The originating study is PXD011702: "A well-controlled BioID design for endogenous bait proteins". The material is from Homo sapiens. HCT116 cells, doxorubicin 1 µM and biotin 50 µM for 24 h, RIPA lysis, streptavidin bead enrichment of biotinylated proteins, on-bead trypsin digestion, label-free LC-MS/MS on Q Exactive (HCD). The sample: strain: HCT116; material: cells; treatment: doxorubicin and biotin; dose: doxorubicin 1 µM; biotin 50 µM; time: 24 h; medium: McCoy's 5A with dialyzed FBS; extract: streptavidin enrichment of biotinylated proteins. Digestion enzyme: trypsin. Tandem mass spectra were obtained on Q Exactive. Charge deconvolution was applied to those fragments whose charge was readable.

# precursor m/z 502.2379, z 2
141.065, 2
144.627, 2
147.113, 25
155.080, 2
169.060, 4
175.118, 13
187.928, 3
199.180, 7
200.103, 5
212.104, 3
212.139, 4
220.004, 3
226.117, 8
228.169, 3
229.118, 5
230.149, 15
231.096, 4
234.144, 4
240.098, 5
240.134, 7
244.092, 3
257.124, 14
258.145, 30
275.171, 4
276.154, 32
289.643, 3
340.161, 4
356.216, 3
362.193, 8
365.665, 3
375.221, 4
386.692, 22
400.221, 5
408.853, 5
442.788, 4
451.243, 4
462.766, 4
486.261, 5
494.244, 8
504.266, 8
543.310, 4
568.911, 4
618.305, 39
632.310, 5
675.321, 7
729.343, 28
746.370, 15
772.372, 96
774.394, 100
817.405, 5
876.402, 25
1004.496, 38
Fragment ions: 147.113 = y1 +K, 276.154 = y2 +E, 375.221 = y3 +V, 504.266 = y4 +E, 618.305 = y5 +N, 746.370 = y6 +Q, 817.405 = y7 +A, 258.145 = y2-H2O, 486.261 = y4-H2O, 729.343 = y6-NH3, 169.060 = b2-H2O, 240.098 = b3-H2O, 257.124 = internal-GAQ
Peptide: EGAQNEVEK (99%)
Modified residues: none
Monoisotopic mass: 1002.4618 Da
Mass error: -0.6 ppm
Protein: ATPase family gene 2 protein homolog A (AFG2A, Q8NB90)
Protein positions: 463-471
Species: Homo sapiens
Order not fixed by the main ion series: E1-G2